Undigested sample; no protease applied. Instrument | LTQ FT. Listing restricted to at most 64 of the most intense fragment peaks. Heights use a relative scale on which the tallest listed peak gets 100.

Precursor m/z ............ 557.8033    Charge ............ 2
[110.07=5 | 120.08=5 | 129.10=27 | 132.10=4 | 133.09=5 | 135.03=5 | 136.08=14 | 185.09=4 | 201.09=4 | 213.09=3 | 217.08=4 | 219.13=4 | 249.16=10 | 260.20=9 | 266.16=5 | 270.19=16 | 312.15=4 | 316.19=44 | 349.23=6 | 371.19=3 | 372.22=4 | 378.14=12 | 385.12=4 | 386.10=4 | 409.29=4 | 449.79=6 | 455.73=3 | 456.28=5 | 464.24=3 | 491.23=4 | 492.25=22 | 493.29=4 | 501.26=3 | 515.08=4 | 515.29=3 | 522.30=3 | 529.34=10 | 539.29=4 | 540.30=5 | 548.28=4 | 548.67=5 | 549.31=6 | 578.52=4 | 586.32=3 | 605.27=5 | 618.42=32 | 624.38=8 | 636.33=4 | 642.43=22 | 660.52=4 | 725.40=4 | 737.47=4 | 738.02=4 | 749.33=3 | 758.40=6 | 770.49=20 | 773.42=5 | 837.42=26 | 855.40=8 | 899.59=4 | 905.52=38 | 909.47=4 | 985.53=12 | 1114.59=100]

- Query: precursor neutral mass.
  (m/z − 1.00728) × 2 = 1113.592 Da.

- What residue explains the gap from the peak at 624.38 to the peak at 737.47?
  Between the peaks lies a gap of 113.09, matching leucine or isoleucine (L/I), for which the residue mass is 113.08.

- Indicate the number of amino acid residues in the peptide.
  Length: 9 residues.

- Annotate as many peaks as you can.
  m/z 132.10: y1 +L
m/z 260.20: y2 +K
m/z 624.38: y5 +NIH
m/z 737.47: y6 +I
m/z 378.14: b3 +(pyro)-QEH
m/z 491.23: b4 +I
m/z 605.27: b5 +N
m/z 492.25: b8²⁺ +IHK
m/z 493.29: y8-H2O²⁺
m/z 213.09: a2
m/z 110.07: imm. H

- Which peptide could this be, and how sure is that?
  * (pyro)-QEHINIHKL | 98%

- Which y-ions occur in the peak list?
  y1, y2, y5 and y6.

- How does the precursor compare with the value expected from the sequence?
  The m/z should be 557.8038 in theory, so the error is -0.9 ppm.